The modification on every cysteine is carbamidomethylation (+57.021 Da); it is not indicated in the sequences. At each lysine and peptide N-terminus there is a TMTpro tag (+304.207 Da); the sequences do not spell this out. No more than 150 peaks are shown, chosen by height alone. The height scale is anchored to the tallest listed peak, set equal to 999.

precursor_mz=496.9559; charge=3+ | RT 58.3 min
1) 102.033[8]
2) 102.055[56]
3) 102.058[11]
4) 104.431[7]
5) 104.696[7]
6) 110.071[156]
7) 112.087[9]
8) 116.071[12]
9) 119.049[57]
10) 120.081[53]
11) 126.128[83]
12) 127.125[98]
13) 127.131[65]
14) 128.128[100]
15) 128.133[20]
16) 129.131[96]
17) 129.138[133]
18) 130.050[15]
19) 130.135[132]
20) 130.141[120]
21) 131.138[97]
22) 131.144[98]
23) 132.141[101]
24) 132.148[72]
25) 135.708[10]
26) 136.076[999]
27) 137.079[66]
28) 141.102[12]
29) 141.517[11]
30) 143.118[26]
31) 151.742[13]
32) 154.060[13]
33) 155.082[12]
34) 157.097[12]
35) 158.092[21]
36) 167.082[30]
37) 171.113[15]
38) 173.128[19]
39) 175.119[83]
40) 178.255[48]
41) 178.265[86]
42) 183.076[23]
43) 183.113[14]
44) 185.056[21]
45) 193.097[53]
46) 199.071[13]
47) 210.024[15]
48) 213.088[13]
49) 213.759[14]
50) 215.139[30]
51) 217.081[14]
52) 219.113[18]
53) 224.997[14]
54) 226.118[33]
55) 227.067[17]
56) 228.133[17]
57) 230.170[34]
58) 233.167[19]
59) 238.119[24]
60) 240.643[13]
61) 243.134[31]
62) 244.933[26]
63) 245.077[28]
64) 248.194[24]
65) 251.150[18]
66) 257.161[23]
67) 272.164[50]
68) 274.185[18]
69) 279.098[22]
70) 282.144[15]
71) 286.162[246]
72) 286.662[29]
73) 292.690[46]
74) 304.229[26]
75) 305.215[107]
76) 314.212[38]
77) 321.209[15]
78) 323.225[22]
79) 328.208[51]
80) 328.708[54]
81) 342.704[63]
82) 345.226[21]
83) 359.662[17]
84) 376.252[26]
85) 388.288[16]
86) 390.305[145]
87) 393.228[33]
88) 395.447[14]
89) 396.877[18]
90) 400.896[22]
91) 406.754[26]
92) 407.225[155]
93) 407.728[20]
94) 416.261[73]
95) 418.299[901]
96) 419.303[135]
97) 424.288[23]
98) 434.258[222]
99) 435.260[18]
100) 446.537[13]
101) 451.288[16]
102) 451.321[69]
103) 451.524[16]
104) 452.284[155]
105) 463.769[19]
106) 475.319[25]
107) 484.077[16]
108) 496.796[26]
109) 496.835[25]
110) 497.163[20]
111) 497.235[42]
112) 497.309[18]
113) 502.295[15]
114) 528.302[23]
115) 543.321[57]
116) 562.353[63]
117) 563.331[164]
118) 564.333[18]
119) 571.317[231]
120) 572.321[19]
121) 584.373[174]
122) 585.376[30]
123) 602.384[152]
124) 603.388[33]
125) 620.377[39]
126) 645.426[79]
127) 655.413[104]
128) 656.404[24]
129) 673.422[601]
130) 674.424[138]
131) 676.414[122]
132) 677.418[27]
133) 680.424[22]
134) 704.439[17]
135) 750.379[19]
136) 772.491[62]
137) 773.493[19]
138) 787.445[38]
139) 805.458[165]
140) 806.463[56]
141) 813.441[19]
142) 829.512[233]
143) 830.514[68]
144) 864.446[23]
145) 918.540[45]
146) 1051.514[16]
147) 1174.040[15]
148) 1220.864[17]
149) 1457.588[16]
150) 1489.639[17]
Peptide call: EHLEIFAAVR (confidence 99%)
Mods: only the fixed ones; Elemental formula: C62[13C]7H110N16[15N]2O18; Theoretical neutral mass: 1487.8421 Da; Mass error: +2.5 ppm; Matched intensity: 37%; Cleavages seen: 9 of 9; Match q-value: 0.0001; Protein's organism: Mus musculus; Observed mass: 1487.846 Da
Peak identities: 102.055 -> E immonium, 110.071 -> H immonium, 112.087 -> R-NH3 immonium, 120.081 -> F immonium, 126.128 -> tag reporter, 127.125 -> tag reporter, 127.131 -> tag reporter, 128.128 -> tag reporter, 128.133 -> tag reporter, 129.131 -> tag reporter, 129.138 -> tag reporter, 130.135 -> tag reporter, 130.141 -> tag reporter, 131.138 -> tag reporter, 131.144 -> tag reporter, 132.141 -> tag reporter, 132.148 -> tag reporter, 158.092 -> y1-NH3, 175.119 -> y1, 257.161 -> y2-NH3, 274.185 -> y2, 286.162 -> b2++, 286.662 -> b2++ 13C, 305.215 -> whole tag, 342.704 -> b3++, 345.226 -> y3, 407.225 -> b4++, 407.728 -> b4++ 13C, 416.261 -> y4, 434.258 -> b1, 435.260 -> b1 13C, 463.769 -> b5++, 528.302 -> y9++, 543.321 -> a2, 563.331 -> y5, 564.333 -> y5 13C, 571.317 -> b2, 572.321 -> b2 13C, 656.404 -> a3, 676.414 -> y6, 677.418 -> y6 13C, 787.445 -> y7-H2O, 805.458 -> y7, 806.463 -> y7 13C, 813.441 -> b4, 918.540 -> y8

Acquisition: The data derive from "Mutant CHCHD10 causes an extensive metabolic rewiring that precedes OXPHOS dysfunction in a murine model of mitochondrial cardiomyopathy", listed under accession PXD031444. The sample under study is from Mus musculus. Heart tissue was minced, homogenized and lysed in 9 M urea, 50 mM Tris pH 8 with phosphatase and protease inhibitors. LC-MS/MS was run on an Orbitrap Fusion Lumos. The sample: material: heart. Digestion protease: trypsin. Fragment spectra were generated by HCD and measured on Orbitrap Fusion Lumos.